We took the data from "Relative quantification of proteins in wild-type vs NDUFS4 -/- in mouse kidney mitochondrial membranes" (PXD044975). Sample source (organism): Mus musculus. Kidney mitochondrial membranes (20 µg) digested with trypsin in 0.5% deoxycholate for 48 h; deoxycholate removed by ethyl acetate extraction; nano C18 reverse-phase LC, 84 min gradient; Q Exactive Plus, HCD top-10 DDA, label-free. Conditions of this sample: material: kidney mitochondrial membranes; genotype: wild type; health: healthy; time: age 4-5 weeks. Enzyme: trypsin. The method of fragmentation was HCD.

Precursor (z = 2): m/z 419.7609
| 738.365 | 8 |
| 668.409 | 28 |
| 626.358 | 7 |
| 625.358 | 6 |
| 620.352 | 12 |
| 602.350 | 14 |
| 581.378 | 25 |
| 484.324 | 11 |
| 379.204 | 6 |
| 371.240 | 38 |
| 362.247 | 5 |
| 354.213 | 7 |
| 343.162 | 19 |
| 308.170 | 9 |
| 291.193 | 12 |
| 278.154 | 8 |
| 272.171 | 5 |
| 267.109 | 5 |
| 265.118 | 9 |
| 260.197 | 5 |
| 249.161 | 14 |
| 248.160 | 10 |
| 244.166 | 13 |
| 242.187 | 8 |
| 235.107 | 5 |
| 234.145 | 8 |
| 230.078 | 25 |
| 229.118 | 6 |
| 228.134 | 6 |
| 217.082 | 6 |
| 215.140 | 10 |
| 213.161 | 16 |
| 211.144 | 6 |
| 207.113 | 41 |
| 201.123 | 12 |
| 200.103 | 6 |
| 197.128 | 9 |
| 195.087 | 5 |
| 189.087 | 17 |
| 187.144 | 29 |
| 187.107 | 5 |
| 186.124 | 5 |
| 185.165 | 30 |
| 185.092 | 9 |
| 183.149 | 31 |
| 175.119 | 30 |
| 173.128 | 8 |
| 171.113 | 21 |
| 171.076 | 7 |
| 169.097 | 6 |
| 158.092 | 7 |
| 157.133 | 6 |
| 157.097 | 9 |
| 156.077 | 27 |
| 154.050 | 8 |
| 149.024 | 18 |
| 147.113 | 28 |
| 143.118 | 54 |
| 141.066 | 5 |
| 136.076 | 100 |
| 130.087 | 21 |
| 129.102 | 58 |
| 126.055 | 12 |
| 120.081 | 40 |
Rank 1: AVSPLPVR, probability 99%
Formula: C38H67N11O10
Backbone bonds with an ion: 5 of 7
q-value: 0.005
Protein: Sodium-dependent phosphate transport protein 2A (Slc34a1, Q60825)
Location: 12-19
Termini: one end was not made by the enzyme
Order taken from the database: A1-V2, P6-V7
Fragment matches:
mz,ion
175.119,y1
371.240,y3
484.324,y4
581.378,y5
291.193,y5²⁺
668.409,y6
171.113,b2
158.092,y1-NH3
354.213,y3-NH3
143.118,a2